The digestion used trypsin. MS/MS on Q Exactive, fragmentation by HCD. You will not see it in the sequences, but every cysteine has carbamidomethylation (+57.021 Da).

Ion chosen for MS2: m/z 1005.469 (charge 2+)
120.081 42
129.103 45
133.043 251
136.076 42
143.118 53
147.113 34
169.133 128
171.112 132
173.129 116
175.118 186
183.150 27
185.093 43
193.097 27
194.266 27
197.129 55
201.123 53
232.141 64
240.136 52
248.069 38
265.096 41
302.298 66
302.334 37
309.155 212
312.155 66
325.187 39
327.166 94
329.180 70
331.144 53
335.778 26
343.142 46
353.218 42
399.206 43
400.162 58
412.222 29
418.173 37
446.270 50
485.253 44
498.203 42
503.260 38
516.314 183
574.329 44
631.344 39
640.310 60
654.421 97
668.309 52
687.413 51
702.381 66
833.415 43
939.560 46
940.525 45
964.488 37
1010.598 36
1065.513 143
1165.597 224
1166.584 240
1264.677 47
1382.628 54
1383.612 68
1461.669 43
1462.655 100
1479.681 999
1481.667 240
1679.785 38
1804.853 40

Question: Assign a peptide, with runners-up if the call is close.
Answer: GLCSLPSETTMMADIVER - confident

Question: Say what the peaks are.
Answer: 133.043 = imm(C(cam)), 143.118 = a2, 171.112 = b2, 175.118 = y1, 331.144 = b3, 400.162 = b4-H2O, 418.173 = b4, 516.314 = y4, 631.344 = y5, 702.381 = y6, 833.415 = y7, 1065.513 = y9, 1382.628 = y12, 1461.669 = y13-H2O, 1462.655 = y13-NH3, 1479.681 = y13, 1679.785 = y15

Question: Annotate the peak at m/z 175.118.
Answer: m/z 175.118 is y1: the last residue (R), charge 1+.

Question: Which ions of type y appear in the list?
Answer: y1, y4, y5, y6, y7, y9, y12, y13 and y15.

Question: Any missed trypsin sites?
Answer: None present.